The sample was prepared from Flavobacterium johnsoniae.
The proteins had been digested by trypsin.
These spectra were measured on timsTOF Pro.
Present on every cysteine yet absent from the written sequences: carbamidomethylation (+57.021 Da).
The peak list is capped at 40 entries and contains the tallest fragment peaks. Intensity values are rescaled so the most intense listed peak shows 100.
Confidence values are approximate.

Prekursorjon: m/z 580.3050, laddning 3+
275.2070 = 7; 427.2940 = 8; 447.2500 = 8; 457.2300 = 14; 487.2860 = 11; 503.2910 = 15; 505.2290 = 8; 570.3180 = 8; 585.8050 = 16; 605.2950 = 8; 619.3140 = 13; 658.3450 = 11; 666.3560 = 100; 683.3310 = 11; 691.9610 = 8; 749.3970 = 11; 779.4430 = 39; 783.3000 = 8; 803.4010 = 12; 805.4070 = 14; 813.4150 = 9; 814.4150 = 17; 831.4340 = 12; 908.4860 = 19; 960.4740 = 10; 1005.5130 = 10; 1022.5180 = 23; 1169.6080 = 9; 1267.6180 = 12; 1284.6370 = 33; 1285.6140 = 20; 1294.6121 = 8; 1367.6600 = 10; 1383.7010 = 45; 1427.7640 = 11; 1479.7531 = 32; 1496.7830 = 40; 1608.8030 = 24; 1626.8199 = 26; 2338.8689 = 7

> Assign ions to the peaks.
275.2070 (y2 +KK) | 503.2910 (y5 +NGG) | 666.3560 (y6 +Y) | 779.4430 (y7 +L) | 908.4860 (y8 +E) | 1022.5180 (y9 +N) | 1169.6080 (y10 +F) | 1284.6370 (y11 +D) | 1383.7010 (y12 +V) | 1496.7830 (y13 +L) | 813.4150 (y14²⁺ +E) | 570.3180 (b5) | 831.4340 (b7 +FN) | 960.4740 (b8 +E) | 1005.5130 (y9-NH3) | 1267.6180 (y11-NH3) | 683.3310 (y12-H2O²⁺) | 1479.7531 (y13-NH3) | 1608.8030 (y14-NH3) | 457.2300 (int. ELVD)

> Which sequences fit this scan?
IELVDFNELYNGGKK - 0.99